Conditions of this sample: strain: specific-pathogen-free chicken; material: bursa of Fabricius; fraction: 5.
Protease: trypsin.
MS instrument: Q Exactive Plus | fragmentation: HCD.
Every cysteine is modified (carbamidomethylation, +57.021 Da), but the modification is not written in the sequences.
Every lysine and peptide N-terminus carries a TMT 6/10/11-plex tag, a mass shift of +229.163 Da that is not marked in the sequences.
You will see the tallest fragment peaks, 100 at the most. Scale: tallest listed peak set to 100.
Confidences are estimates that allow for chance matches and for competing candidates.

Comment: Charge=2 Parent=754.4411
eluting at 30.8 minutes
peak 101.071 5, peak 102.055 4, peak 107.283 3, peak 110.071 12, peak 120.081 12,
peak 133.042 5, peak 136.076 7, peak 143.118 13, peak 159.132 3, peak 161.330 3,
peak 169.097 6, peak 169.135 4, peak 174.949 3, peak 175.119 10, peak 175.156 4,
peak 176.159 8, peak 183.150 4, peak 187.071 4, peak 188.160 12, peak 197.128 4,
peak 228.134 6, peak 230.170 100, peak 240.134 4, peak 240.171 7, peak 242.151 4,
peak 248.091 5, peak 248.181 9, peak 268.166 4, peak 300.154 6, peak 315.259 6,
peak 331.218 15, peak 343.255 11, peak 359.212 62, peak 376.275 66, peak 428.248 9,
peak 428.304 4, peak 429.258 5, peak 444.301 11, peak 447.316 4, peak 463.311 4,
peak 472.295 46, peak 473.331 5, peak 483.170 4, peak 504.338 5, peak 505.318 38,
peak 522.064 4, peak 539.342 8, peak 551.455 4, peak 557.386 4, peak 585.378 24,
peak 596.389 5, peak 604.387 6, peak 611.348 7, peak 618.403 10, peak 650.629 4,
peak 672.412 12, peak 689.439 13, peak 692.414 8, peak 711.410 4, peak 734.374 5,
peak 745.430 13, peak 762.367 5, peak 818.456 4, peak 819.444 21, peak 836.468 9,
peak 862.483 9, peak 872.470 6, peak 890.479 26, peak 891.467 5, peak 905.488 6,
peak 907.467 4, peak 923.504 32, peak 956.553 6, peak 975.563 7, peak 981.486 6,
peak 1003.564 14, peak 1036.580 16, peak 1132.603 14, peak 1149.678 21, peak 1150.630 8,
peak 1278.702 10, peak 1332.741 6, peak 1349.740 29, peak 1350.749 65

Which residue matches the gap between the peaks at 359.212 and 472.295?
Observed 113.083, residue mass 113.084, matched to leucine or isoleucine (L/I).

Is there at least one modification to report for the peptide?
Yes, it bears dioxidation on W5.

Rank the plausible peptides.
* ELLSW[Dioxidation]IEK | 90%

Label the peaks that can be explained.
230.170 is tag ion; 376.275 is y1; 359.212 is b1; 472.295 is b2; 505.318 is y2; 923.504 is y5; 890.479 is b5; 585.378 is b3; 819.444 is y4-17; 1149.678 is y7; 1036.580 is y6; 331.218 is a1; 1003.564 is b6; 1132.603 is b7; 745.430 is precursor-18^2; 672.412 is b4; 444.301 is a2; 618.403 is y3; 836.468 is y4; 862.483 is a5; 975.563 is a6; 905.488 is y5-18; 872.470 is b5-18; 818.456 is y4-18; 557.386 is a3; 102.055 is immonium E

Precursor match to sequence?
By calculation the m/z is 754.4422, which means an error of -1.5 ppm.

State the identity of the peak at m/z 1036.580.
The peak at m/z 1036.580 belongs to y6, i.e. the last 6 residues (LSWIEK), charge 1+.

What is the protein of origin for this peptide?
GEM interacting protein (GMIP, A0A3Q2U6L6), residues 229 to 236.

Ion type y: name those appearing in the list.
y1, y2, y3, y4, y5, y6 and y7.